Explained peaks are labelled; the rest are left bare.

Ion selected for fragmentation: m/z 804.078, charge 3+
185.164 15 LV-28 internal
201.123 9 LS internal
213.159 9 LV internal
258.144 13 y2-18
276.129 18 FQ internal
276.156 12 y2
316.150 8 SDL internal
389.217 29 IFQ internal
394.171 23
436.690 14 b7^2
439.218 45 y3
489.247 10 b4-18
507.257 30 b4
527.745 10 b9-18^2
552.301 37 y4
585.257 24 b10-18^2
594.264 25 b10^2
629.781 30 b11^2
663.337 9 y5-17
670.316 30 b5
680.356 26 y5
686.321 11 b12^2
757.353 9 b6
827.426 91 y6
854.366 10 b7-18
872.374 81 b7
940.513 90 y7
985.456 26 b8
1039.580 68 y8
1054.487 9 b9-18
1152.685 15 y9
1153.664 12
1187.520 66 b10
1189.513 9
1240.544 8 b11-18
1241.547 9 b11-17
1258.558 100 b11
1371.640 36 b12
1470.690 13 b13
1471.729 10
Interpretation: (+43.01)-VNHLYSDLSDALVIFQLYEK
Confidence: confident
PTMs: carbamylation on the N-terminus
Calculated monoisotopic mass: 2409.2216 Da
Cleavages seen: 14 of 19
Organism: Homo sapiens
Order taken from the database: V1-L4, S9-D10, E19-K20

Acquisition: Origin (species): Homo sapiens. Sample details: material: monocyte culture supernatant (secretome); method: SDS-PAGE in-gel digest, nanoLC-MS/MS Q Exactive HCD, label-free. The digesting enzyme was trypsin. Dissociation method: HCD.